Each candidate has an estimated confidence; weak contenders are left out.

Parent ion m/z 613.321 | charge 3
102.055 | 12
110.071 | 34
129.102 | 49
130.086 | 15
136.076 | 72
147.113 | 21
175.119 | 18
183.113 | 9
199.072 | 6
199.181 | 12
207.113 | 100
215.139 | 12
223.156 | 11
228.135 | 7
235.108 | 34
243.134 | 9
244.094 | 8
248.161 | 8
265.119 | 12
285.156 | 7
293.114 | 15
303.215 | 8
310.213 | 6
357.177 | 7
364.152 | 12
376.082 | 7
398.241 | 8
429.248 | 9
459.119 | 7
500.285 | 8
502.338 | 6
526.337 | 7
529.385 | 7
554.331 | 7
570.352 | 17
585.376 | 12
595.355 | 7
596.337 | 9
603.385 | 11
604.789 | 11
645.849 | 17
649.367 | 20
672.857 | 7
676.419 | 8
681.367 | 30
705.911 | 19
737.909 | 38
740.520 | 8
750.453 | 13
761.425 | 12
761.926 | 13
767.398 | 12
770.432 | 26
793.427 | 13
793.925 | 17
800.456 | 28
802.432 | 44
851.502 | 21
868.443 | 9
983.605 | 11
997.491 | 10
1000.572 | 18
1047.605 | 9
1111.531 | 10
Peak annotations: 175.119 y1 | 303.215 y2 | 529.385 y4 | 676.419 y5 | 1047.605 y8 | 645.849 y10^2 | 681.367 y11^2 | 737.909 y12^2 | 802.432 y13^2 | 235.108 b2 | 364.152 b3 | 740.520 y6-CH4SO | 983.605 y8-CH4SO | 649.367 y11-CH4SO^2 | 672.857 y11-NH3^2 | 705.911 y12-CH4SO^2 | 770.432 y13-CH4SO^2 | 793.427 y13-H2O^2 | 793.925 y13-NH3^2 | 207.113 a2 | 215.139 int EL-CO | 243.134 int EL | 244.094 int NE | 265.119 int YE-CO | 293.114 int YE | 102.055 imm(E) | 136.076 imm(Y)
Putative IDs:
1) AYELANENEKM(+15.99)LLKR [very strong]
Matched intensity: 56% | Cleavages seen: 9 of 14

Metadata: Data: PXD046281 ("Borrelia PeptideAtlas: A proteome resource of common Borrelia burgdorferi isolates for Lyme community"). Species sampled: Borreliella burgdorferi. The sample: run type: fraction series; strain: B31-5A4; extract: total proteome, high pH reversed-phase fractionation; fraction: fraction 2.